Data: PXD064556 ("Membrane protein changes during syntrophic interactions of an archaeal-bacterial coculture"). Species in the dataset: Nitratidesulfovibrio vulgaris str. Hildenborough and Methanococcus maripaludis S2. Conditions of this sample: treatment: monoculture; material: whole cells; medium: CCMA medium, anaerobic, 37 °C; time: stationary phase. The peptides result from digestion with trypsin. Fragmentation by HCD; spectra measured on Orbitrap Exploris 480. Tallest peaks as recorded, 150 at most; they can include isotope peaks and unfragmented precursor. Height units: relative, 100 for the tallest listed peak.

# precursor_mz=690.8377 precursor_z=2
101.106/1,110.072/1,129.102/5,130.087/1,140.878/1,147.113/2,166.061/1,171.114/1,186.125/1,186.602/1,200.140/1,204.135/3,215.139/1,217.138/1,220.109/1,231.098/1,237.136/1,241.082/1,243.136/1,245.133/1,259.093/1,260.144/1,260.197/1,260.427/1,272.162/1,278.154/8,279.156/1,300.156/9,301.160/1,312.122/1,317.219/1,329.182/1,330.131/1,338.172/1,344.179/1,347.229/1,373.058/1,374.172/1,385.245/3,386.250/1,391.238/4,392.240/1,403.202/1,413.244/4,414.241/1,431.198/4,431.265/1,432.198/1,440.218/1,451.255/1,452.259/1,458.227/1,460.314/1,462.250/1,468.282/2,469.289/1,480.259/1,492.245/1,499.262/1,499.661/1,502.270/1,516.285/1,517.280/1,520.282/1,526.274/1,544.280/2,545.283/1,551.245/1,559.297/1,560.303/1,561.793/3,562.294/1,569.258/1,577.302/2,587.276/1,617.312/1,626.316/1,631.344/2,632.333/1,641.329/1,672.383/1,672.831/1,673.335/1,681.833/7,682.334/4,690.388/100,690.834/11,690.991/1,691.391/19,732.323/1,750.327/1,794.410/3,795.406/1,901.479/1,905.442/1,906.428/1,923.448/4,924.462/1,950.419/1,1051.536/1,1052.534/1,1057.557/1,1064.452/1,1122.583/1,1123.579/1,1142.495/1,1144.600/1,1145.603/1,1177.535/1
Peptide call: EEAKEYAENLGK
Estimated probability: 99%
Calculated monoisotopic mass: 1379.6569 Da
Error: +2.9 ppm
Explained intensity: 25%
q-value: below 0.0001
Residues whose order the peaks leave open: none
Assigned peaks:
immonium K	101.106
y1-H2O	129.102
y1-NH3	130.087
y1	147.113
y2-H2O	186.125
y2	204.135
a2	231.098
b2-H2O	241.082
b2	259.093
b3-H2O	312.122
y3	317.219
internal EAK	329.182
b3	330.131
y4-NH3	414.241
y4	431.265
b4-H2O	440.218
b4	458.227
internal AKEY	492.245
y9-H2O++	517.280
y9++	526.274
y5	560.303
y10++	561.793
y10++ iso1	562.294
b5-H2O	569.258
b5	587.276
y11-H2O++	617.312
y11++	626.316
y6	631.344
prec-H2O++	681.833
prec-H2O++ iso1	682.334
prec++	690.834
b6-H2O	732.323
b6	750.327
y7	794.410
y7 iso1	795.406
y8-H2O	905.442
y8-NH3	906.428
y8	923.448
b8	950.419
y9	1051.536
y9 iso1	1052.534
b9	1064.452
y10	1122.583
y10 iso1	1123.579
b10	1177.535